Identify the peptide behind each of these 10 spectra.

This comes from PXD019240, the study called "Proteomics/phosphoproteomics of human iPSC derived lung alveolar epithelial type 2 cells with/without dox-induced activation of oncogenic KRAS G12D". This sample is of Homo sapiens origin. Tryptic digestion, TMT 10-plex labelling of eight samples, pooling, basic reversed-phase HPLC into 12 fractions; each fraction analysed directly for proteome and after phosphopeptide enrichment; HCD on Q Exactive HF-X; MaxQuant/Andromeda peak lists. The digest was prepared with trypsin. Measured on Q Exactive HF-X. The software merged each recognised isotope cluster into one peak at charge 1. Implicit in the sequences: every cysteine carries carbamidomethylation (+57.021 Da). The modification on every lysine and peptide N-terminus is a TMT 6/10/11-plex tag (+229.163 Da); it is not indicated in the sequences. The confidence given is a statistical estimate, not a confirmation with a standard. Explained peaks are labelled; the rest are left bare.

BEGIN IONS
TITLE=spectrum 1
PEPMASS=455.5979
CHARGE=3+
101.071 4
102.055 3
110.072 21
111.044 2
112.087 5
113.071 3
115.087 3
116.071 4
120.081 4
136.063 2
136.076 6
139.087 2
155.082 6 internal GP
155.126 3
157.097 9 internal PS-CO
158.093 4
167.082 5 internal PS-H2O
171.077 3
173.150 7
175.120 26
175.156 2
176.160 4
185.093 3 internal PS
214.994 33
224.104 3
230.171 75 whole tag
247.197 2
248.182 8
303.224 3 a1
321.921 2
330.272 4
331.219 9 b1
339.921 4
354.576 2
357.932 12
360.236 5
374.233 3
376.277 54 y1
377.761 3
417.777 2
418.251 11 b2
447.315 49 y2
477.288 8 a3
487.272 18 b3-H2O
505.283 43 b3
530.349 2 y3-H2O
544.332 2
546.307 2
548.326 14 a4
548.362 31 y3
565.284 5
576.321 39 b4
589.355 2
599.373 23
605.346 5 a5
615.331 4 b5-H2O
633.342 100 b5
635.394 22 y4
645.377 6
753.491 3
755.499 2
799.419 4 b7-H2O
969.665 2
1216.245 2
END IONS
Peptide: TSSAGPSTAK (confidence 99%)
Molecular formula: C52[13C]8H103N13[15N]2O20; Calculated mass: 1363.7713 Da; Share of listed intensity explained: 68%

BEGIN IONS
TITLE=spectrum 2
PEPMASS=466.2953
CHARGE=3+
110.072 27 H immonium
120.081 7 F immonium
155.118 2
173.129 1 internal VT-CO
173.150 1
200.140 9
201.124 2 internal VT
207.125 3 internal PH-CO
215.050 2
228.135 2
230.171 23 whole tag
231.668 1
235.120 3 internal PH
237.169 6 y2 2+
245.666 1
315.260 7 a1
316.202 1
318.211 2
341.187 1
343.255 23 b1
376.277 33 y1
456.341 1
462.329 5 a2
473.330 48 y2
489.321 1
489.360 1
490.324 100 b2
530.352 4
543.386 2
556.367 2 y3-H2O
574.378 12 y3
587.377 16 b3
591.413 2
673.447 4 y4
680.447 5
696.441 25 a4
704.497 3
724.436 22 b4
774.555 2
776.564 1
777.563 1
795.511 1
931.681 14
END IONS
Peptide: LFPHVTPK (confidence 99%)
Molecular formula: C62[13C]8H111N13[15N]2O14; Calculated mass: 1395.8644 Da; Share of listed intensity explained: 86%

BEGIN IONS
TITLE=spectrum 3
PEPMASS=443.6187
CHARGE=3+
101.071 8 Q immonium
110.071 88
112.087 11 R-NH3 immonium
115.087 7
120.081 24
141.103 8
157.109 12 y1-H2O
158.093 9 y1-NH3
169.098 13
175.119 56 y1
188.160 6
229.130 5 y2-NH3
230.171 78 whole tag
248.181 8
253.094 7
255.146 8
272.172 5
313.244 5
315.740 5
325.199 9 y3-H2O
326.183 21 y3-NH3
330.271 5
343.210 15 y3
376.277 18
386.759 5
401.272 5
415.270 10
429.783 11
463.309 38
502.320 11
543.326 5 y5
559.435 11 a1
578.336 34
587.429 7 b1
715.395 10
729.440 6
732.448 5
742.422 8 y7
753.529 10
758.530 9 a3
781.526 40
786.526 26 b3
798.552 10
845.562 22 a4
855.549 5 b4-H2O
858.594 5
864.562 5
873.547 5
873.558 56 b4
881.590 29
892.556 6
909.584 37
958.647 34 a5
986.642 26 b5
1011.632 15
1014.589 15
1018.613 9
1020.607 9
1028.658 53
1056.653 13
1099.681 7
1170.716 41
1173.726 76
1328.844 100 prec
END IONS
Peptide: KAQSIPAR (confidence 98%)
Molecular formula: C53[13C]8H107N15[15N]2O15; Calculated mass: 1327.8342 Da; Share of listed intensity explained: 42%

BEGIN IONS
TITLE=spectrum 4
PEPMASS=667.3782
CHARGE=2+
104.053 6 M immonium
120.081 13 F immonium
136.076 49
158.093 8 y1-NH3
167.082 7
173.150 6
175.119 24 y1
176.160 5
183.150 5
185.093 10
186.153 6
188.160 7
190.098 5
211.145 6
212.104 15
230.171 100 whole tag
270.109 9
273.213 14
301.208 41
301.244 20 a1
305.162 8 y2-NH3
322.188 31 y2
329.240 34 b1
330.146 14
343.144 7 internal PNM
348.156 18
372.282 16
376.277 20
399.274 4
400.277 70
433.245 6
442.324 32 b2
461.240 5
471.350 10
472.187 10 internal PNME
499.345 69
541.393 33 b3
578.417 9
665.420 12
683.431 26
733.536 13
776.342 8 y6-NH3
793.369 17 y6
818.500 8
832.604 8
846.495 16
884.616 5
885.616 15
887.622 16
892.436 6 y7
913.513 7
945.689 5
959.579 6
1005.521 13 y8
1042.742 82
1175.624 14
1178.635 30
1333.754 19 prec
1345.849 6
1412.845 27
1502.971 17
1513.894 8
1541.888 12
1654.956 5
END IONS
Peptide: VIVPNMEFR (confidence 99%)
Molecular formula: C58[13C]4H101N14[15N]O15S; Calculated mass: 1332.7427 Da; Share of listed intensity explained: 34%

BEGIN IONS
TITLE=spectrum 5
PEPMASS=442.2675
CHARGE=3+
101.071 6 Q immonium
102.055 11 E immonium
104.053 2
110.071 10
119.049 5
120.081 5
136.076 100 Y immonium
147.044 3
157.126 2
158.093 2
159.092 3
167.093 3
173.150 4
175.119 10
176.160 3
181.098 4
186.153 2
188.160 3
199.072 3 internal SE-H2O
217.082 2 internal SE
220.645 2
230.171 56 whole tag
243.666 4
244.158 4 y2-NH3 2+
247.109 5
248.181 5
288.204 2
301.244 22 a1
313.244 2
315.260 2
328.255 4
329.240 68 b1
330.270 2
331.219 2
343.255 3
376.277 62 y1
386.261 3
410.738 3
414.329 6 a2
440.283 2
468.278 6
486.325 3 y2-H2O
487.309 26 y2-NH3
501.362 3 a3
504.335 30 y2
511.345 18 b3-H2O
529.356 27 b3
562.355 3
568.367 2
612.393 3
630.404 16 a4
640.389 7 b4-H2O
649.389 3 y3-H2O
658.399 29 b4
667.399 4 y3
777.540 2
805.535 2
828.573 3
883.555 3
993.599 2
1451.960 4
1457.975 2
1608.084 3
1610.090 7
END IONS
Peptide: VISEYQK (confidence 99%)
Molecular formula: C55[13C]8H103N11[15N]2O17; Calculated mass: 1323.7804 Da; Share of listed intensity explained: 78%

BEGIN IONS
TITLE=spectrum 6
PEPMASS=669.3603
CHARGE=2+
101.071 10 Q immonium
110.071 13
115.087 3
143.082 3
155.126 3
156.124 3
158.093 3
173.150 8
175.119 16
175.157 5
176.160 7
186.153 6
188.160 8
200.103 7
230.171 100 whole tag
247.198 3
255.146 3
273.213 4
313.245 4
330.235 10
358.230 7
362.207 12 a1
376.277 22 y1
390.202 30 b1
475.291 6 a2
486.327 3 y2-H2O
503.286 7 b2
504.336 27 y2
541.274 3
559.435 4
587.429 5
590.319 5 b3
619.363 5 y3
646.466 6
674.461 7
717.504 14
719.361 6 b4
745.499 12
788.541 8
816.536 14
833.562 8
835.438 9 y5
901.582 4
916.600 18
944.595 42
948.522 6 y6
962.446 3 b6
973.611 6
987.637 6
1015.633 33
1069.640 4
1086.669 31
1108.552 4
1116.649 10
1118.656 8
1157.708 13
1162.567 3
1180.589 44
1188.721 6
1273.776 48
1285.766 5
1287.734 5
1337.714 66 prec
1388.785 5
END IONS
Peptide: CISEDQK (confidence 99%)
Molecular formula: C50[13C]8H98N12[15N]2O19S; Calculated mass: 1336.7062 Da; Share of listed intensity explained: 39%

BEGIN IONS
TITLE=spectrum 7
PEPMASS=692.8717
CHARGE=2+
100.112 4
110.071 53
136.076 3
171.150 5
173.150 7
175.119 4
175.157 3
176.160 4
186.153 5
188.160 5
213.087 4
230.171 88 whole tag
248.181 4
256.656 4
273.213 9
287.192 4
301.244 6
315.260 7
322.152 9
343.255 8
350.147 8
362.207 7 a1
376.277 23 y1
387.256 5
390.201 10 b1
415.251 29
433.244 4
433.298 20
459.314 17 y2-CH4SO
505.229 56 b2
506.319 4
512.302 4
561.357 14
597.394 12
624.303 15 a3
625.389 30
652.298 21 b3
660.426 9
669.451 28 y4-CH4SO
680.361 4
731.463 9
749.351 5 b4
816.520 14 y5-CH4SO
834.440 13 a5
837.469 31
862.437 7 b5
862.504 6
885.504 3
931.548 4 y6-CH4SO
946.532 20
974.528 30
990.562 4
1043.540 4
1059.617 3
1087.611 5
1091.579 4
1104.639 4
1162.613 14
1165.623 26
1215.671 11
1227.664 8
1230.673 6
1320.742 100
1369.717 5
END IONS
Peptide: CDFPIM(ox)K (confidence 99%)
Molecular formula: C56[13C]8H103N11[15N]2O16S2; Calculated mass: 1383.7296 Da; Share of listed intensity explained: 35%

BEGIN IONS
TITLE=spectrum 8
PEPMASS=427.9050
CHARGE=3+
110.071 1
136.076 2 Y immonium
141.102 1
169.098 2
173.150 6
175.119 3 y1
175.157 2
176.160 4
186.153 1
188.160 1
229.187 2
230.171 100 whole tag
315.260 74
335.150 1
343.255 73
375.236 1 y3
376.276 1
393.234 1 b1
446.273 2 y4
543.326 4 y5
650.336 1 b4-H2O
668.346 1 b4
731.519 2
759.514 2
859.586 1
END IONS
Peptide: YSTSAPAISR (confidence 90%)
Molecular formula: C53[13C]4H93N14[15N]O18; Calculated mass: 1280.6928 Da; Share of listed intensity explained: 40%

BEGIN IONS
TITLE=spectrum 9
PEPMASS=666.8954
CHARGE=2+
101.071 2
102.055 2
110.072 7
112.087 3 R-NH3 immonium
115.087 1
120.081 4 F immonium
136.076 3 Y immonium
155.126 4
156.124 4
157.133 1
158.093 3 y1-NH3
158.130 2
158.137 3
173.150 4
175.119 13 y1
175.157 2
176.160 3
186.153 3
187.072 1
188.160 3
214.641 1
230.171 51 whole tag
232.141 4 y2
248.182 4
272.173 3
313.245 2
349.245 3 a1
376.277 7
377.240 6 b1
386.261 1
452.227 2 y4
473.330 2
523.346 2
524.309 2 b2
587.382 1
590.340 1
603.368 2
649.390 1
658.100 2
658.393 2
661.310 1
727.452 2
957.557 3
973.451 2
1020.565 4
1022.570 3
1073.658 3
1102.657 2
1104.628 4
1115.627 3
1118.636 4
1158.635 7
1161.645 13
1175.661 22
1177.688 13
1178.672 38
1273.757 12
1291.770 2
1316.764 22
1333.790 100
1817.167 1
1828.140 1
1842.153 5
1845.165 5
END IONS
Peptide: FFKGYGR (confidence 90%)
Molecular formula: C59[13C]8H99N13[15N]2O13; Calculated mass: 1331.7756 Da; Share of listed intensity explained: 21%

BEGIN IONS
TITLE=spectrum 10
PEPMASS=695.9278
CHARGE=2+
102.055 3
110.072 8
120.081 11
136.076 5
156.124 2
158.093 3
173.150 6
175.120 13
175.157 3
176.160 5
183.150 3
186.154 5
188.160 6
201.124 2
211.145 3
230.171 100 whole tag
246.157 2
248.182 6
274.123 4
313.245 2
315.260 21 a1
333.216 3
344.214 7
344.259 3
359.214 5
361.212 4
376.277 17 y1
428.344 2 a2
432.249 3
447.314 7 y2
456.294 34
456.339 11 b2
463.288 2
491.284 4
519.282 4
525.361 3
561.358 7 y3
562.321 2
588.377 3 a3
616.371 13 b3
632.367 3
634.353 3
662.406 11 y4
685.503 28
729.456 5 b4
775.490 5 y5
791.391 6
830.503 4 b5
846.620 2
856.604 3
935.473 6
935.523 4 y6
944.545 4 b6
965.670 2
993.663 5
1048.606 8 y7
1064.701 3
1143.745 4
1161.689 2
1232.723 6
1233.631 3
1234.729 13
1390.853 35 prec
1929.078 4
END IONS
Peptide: IICITNAK (confidence 99%)
Molecular formula: C56[13C]8H113N13[15N]2O16S; Calculated mass: 1389.8420 Da; Share of listed intensity explained: 50%